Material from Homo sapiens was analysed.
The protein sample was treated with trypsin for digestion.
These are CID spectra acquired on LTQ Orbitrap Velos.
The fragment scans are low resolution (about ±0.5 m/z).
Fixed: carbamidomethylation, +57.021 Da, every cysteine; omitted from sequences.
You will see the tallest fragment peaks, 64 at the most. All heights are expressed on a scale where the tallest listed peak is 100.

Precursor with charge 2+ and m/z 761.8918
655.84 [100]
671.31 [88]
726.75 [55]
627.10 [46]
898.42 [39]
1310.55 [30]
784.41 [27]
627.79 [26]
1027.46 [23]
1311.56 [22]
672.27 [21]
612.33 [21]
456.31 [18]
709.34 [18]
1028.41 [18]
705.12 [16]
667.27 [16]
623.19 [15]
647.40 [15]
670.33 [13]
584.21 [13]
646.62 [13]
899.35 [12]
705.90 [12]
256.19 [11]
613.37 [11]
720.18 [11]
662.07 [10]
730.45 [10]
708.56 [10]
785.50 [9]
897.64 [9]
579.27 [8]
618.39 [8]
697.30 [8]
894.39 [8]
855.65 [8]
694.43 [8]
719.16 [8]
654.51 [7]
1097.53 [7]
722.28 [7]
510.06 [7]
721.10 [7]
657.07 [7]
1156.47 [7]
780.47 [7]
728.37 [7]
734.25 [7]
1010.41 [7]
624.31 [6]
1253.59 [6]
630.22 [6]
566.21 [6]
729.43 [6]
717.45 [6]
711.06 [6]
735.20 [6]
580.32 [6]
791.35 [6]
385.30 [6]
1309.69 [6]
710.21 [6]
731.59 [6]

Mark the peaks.
256.19 → y2 +AR[+10.0083]
385.30 → y3 +E
456.31 → y4 +A
584.21 → y5 +Q
671.31 → y6 +S
784.41 → y7 +L
898.42 → y8 +N
1027.46 → y9 +E
1156.47 → y10 +E
579.27 → y10++
1253.59 → y11 +P
627.10 → y11++
1310.55 → y12 +G
655.84 → y12++
566.21 → y5-H2O
1010.41 → y9-NH3
618.39 → y11-H2O++
722.28 → b7-NH3
672.27 → y6 iso1
785.50 → y7 iso1
899.35 → y8 iso1
1028.41 → y9 iso1
1311.56 → y12 iso1

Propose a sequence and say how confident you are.
#1 IVGPEENLSQAEAR[+10.0083] | firm, 99%